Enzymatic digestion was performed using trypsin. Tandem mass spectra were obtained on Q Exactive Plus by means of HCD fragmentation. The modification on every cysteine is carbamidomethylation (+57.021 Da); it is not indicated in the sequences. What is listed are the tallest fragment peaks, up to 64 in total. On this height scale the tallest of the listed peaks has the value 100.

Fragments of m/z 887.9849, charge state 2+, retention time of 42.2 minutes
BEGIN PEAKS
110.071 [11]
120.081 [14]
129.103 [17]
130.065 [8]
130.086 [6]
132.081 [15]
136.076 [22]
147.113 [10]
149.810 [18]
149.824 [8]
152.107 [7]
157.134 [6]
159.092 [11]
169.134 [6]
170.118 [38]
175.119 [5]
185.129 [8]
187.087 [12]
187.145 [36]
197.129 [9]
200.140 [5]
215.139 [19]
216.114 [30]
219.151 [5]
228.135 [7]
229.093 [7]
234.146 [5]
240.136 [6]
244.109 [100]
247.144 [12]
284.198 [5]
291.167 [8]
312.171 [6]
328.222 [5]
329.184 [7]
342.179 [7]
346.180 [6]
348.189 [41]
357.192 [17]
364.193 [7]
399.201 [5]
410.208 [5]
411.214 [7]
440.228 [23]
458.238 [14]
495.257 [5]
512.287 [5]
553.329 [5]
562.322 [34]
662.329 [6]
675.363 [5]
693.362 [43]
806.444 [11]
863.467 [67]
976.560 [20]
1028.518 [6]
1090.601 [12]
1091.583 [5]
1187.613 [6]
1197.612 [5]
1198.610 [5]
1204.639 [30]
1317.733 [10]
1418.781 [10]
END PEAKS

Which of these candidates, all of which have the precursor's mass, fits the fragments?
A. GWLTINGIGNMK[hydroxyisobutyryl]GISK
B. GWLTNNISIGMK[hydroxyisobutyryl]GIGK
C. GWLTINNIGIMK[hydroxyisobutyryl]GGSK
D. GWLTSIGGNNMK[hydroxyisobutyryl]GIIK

Chosen: C (GWLTINNIGIMK[hydroxyisobutyryl]GGSK). Matched b and y fragment ions: 10 for A, 7 for B, 16 for C and 6 for D.

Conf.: strong
Matched peaks: 129.103 y1-H2O, 130.086 y1-NH3, 147.113 y1, 159.092 imm(W), 187.145 int(LT-CO), 197.129 int(LT-H2O), 200.140 int(IN-CO), 215.139 int(LT), 216.114 a2, 228.135 int(IN), 229.093 int(NN), 234.146 y2, 244.109 b2, 284.198 int(IGI), 291.167 y3, 328.222 int(LTI), 329.184 int(TIN), 342.179 int(INN), 346.180 int(MK[hydroxyisobutyryl]), 348.189 y4, 357.192 b3, 399.201 int(NNIG), 440.228 b4-H2O, 458.238 b4, 562.322 y5, 693.362 y6, 806.444 y7, 863.467 y8, 976.560 y9, 1090.601 y10, 1187.613 y11-NH3, 1204.639 y11, 1317.733 y12, 1418.781 y13